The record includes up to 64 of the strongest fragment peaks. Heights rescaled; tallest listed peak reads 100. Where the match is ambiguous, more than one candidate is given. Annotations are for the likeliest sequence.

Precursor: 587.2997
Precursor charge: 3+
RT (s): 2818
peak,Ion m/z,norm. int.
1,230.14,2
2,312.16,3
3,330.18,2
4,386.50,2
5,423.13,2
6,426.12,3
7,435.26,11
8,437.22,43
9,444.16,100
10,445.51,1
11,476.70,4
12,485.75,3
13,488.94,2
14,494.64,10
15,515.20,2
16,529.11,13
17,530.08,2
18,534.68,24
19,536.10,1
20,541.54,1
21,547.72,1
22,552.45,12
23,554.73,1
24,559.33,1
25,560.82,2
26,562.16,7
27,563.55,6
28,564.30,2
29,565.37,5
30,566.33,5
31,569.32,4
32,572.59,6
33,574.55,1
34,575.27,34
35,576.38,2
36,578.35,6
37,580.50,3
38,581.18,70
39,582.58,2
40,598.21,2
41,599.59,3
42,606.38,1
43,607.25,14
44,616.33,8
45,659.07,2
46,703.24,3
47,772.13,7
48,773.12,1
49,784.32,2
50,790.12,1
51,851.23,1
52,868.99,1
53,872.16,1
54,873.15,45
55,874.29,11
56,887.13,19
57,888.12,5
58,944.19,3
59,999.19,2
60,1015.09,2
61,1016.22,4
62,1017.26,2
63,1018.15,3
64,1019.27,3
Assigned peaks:
435.26,y(8)-H2O++
437.22,b(6)++
444.16,y(8)++
476.70,b(7)-H2O++
494.64,y(9)++
529.11,y(4)
530.08,y(4) iso1
562.16,b(3)
563.55,b(9)-H2O++
572.59,b(9)++
581.18,prec-H2O+++
599.59,y(11)++
607.25,b(10)-H2O++
616.33,b(10)++ or y(5)
703.24,y(6)
784.32,b(13)-H2O++
873.15,b(6)
874.29,b(6) iso1
887.13,y(8)
888.12,y(8) iso1
Peptide candidates: {"(+229.16)-C(+57.02)TAPLTPSSSPEQR": "99%"}
Modified residues: a TMT 6/10/11-plex tag on the N-terminus and carbamidomethylation on C1 | Molecular formula: C70[13C]4H123N20[15N]O26S | Monoisotopic mass: 1758.8773 Da | Error: -0.0 ppm | Intensity explained: 70% | Bond coverage: 6 of 13 | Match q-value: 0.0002 | Source protein: Serine/threonine-protein phosphatase 6 regulatory subunit 3 (Ppp6r3, Q922D4) | Residues: 815-828 | Species: Mus musculus | Neutral mass: 1758.877 Da

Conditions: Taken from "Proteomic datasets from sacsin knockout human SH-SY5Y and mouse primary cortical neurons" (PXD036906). The material is from Mus musculus. Digested with trypsin. The peptide ions were fragmented by CID. MS2 resolution: low (0.5 m/z tolerance).